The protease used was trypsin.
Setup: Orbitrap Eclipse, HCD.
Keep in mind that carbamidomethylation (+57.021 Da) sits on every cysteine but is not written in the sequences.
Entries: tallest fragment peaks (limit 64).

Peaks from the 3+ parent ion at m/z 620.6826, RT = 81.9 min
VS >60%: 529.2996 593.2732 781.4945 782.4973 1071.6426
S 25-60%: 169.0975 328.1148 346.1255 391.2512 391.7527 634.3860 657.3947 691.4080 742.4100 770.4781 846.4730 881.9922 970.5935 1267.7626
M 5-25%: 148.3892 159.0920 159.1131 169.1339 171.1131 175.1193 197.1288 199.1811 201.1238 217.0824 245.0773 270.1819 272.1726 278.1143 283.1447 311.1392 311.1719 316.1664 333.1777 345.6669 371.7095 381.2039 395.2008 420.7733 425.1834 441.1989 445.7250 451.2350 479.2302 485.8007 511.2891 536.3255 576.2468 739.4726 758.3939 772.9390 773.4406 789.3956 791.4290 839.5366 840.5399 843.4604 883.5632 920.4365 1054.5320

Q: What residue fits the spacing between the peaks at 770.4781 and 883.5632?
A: Taking the difference yields 113.0851, in agreement with leucine or isoleucine (L/I), residue mass 113.0841.

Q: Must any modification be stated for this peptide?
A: No modifications to list.

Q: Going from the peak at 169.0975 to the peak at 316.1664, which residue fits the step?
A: Observed 147.0689, residue mass 147.0684, matched to phenylalanine (F).

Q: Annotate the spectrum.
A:
ion	m/z
y10+	1071.6426
y5+	529.2996
b5+	593.2732
y12++	634.3860
b2+	169.0975
y15++	846.4730
y16++	881.9922
y9+	970.5935
y7+	770.4781
y12+	1267.7626
y13++	691.4080
y6+	657.3947
y14++ iso1	773.4406
y14++	772.9390
b3+	316.1664
b5-NH3+	576.2468
internal PV-CO	169.1339
internal FY-CO	283.1447
y3+	333.1777
y10++	536.3255
internal YN	278.1143
y8+	883.5632
b4+	479.2302
internal PV	197.1288
a4+	451.2350
y9++	485.8007
internal FY	311.1392
internal VT	201.1238
internal FYN	425.1834
y5-H2O+	511.2891
internal NPV	311.1719
b7+	789.3956

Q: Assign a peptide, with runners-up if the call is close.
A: {"PAFYNPVTSLLKPVGEK": "near certain"}

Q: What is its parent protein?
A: BMS1, ribosome biogenesis factor (Bms1, G3HKS8), residues 1103 to 1119.

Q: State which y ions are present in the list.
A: y3, y5, y6, y7, y8, y9, y10, y12, y13, y14, y15 and y16.